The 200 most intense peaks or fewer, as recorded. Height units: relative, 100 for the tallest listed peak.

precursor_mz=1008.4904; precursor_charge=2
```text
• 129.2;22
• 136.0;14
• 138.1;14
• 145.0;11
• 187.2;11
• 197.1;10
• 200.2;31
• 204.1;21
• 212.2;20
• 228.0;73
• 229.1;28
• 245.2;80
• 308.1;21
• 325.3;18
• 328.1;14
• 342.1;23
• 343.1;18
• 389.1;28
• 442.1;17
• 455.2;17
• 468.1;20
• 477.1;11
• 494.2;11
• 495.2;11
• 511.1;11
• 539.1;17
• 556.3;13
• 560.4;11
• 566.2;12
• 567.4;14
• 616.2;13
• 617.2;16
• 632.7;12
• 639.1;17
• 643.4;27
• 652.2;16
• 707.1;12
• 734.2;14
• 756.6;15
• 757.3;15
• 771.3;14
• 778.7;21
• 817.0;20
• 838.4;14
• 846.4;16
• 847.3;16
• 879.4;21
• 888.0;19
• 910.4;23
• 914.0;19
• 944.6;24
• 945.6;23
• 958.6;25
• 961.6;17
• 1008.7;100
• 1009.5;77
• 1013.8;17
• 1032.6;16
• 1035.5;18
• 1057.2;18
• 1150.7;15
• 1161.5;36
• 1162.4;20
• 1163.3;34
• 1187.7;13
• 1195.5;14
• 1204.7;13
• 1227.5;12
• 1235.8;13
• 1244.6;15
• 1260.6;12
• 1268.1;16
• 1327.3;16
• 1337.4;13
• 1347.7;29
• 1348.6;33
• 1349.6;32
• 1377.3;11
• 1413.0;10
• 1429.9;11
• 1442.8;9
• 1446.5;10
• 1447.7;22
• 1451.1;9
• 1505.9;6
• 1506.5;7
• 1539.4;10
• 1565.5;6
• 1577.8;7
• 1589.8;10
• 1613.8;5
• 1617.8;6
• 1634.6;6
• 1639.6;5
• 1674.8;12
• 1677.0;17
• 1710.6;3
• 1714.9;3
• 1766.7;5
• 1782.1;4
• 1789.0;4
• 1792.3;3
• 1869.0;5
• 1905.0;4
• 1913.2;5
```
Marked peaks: 389.1 (y3), 616.2 (y5), 846.4 (y7), 961.6 (y8), 1032.6 (y9), 1161.5 (y10), 1260.6 (y11), 1347.7 (y12), 1446.5 (y13), 1577.8 (y14), 1674.8 (y15), 1789.0 (y16), 228.0 (b2), 342.1 (b3), 756.6 (b7), 325.3 (b3-17), 652.2 (b6-17), 838.4 (b8-17), 200.2 (a2), 1162.4 (y10 13C)
Putative peptide: NLNPMVSVEADTENINQK 0.99
Theoretical neutral mass: 2014.9630 Da
Precursor mass error: +1.6 ppm
Explained intensity: 22%
Measured neutral mass: 2014.966 Da
Order not shown by the fragments: N1-L2, T12-E13, N14-I15, N16-K18

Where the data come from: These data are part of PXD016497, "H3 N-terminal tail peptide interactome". Species of origin: Xenopus laevis. Conditions of this sample: material: egg extract; extract: biotinylated H3.3 N-terminal tail peptide pull-down, streptavidin beads. The digestion used trypsin. How were the spectra acquired? On Orbitrap Fusion, using HCD. Low-resolution MS/MS; allow 0.5 m/z on fragment masses.